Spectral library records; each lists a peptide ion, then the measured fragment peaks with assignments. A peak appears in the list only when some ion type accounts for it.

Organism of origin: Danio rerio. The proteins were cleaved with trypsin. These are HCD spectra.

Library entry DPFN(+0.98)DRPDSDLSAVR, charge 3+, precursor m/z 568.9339
> (746.857, 999) = y13^2
> (673.322, 744) = y12^2
> (615.809, 647) = y11^2
> (185.093, 453) = a2
> (558.296, 243) = y10^2
> (432.257, 232) = y4
> (545.342, 211) = y5
> (175.119, 198) = y1
> (959.482, 180) = y9
> (213.088, 165) = b2
> (530.591, 161) = y14^3
> (217.134, 84) = int(PF-CO)
> (795.384, 67) = y14^2
> (729.392, 63) = y7-H2O
> (737.853, 57) = y13-H2O^2
> (345.225, 50) = y3
> (664.317, 48) = y12-H2O^2
> (480.246, 41) = y9^2
> (660.369, 39) = y6
> (360.156, 38) = b3
> (257.162, 37) = y2-NH3
> (862.427, 35) = y8
> (606.801, 32) = y11-H2O^2
> (534.232, 32) = int(FN(+0.98)DR)
> (245.128, 30) = int(PF)
> (274.188, 29) = y2
> (549.782, 29) = y10-NH3^2
> (387.163, 28) = int(N(+0.98)DR)
> (158.093, 26) = y1-NH3
> (1045.419, 26) = b9
> (484.216, 24) = int(N(+0.98)DRP)
> (523.216, 24) = b9^2
> (195.077, 23) = b2-H2O
> (1160.449, 23) = b10
> (263.104, 21) = int(FN(+0.98))
> (201.124, 19) = int(LS)
> (475.183, 18) = b4
> (941.468, 17) = y9-H2O
Confidence: 99%

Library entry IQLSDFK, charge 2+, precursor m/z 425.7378
> (294.182, 999) = y2
> (609.326, 738) = y5
> (720.358, 511) = y6-NH3
> (242.150, 438) = b2
> (496.241, 398) = y4
> (147.113, 324) = y1
> (737.384, 301) = y6
> (129.103, 292) = y1-H2O
> (225.124, 244) = b2-NH3
> (316.151, 226) = int(LSD)
> (409.209, 196) = y3
> (120.081, 189) = imm. F
> (719.373, 156) = y6-H2O
> (130.087, 116) = y1-NH3
> (214.156, 113) = a2
> (298.140, 95) = int(LSD-H2O)
> (360.190, 78) = y6-H2O^2
> (276.171, 76) = y2-H2O
> (444.209, 49) = int(QLSD)
> (203.067, 44) = int(SD)
> (478.231, 42) = y4-H2O
> (101.071, 41) = imm. Q
> (235.108, 34) = int(DF-CO)
> (350.136, 32) = int(SDF)
> (463.219, 29) = int(LSDF)
> (201.124, 27) = int(LS)
> (355.236, 25) = b3
> (277.155, 24) = y2-NH3
> (101.108, 21) = imm. K
> (224.140, 20) = b2-H2O
> (173.129, 19) = int(LS-CO)
> (329.183, 18) = int(QLS)
> (391.197, 16) = y3-H2O
> (183.114, 15) = int(LS-H2O)
> (263.103, 11) = int(DF)
Confidence: 99%

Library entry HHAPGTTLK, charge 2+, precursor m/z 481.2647
> (110.072, 999) = imm. H
> (616.368, 505) = y6
> (687.406, 487) = y7
> (275.126, 459) = b2
> (147.113, 373) = y1
> (328.153, 310) = b3-H2O
> (412.736, 297) = y8^2
> (130.087, 228) = y1-NH3
> (209.104, 223) = int(HA)
> (129.103, 189) = y1-H2O
> (824.463, 175) = y8
> (346.162, 154) = b3
> (684.324, 144) = b7-H2O
> (247.131, 141) = a2
> (181.109, 117) = int(HA-CO)
> (260.198, 93) = y2
> (702.336, 91) = b7
> (342.665, 78) = b7-H2O^2
> (669.395, 70) = y7-H2O
> (357.179, 61) = int(PGTT)
> (583.273, 57) = b6-H2O
> (519.316, 43) = y5
> (472.261, 38) = prec-H2O^2
> (598.358, 38) = y6-H2O
> (361.247, 35) = y3
> (462.298, 32) = y4
> (403.733, 28) = y8-H2O^2
Confidence: 99%

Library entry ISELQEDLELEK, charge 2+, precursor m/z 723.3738
> (875.438, 999) = y7
> (312.156, 976) = b3-H2O
> (1003.497, 901) = y8
> (1332.656, 707) = y11
> (1116.581, 696) = y9
> (986.474, 609) = y8-NH3
> (330.167, 598) = b3
> (183.113, 529) = b2-H2O
> (201.124, 505) = b2
> (746.395, 494) = y6
> (173.129, 459) = a2
> (217.083, 436) = int(SE)
> (1245.625, 397) = y10
> (389.241, 374) = y3
> (631.368, 359) = y5
> (518.283, 335) = y4
> (276.156, 259) = y2
> (215.140, 246) = int(EL-CO)
> (242.151, 224) = int(LQ)
> (258.146, 216) = y2-H2O
> (199.072, 215) = int(SE-H2O)
> (985.488, 213) = y8-H2O
> (243.135, 203) = int(EL)
> (189.088, 181) = int(SE-CO)
> (358.161, 135) = int(EDL)
> (857.422, 134) = y7-H2O
> (493.246, 132) = y8-H2O^2
> (487.204, 126) = int(EDLE)
> (225.124, 125) = int(EL-H2O)
> (353.183, 119) = int(ELQ-H2O)
> (1314.643, 98) = y11-H2O
> (443.252, 98) = b4
> (486.217, 91) = int(LQED)
> (373.136, 90) = int(QED)
> (458.226, 88) = int(SELQ)
> (1227.610, 88) = y10-H2O
> (258.109, 86) = int(QE)
> (371.193, 84) = int(ELQ)
> (415.256, 82) = a4
> (500.273, 77) = y4-H2O
Confidence: 99%

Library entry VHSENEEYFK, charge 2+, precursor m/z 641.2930
> (1045.449, 999) = y8
> (237.135, 960) = b2
> (591.758, 682) = y9^2
> (147.113, 339) = y1
> (294.182, 305) = y2
> (209.140, 295) = a2
> (136.076, 285) = imm. Y
> (582.752, 263) = y9-H2O^2
> (457.245, 224) = y3
> (825.339, 176) = b7
> (958.417, 124) = y7
> (829.376, 104) = y6
> (225.099, 97) = int(HS)
> (988.401, 93) = b8
> (586.289, 87) = y4
> (696.297, 86) = b6
> (324.168, 83) = b3
> (632.285, 82) = prec-H2O^2
> (373.136, 76) = int(ENE)
> (460.168, 66) = int(SENE)
> (244.093, 66) = int(EN)
> (807.330, 58) = b7-H2O
> (276.171, 58) = y2-H2O
> (1027.435, 54) = y8-H2O
> (970.395, 46) = b8-H2O
> (715.332, 40) = y5
> (331.125, 34) = int(SEN)
> (306.156, 34) = b3-H2O
> (1182.507, 31) = y9
> (502.178, 29) = int(ENEE)
> (568.275, 29) = y4-H2O
> (536.199, 25) = int(NEEY)
> (797.343, 24) = a7
> (1135.472, 24) = b9
> (355.125, 22) = int(ENE-H2O)
Confidence: 99%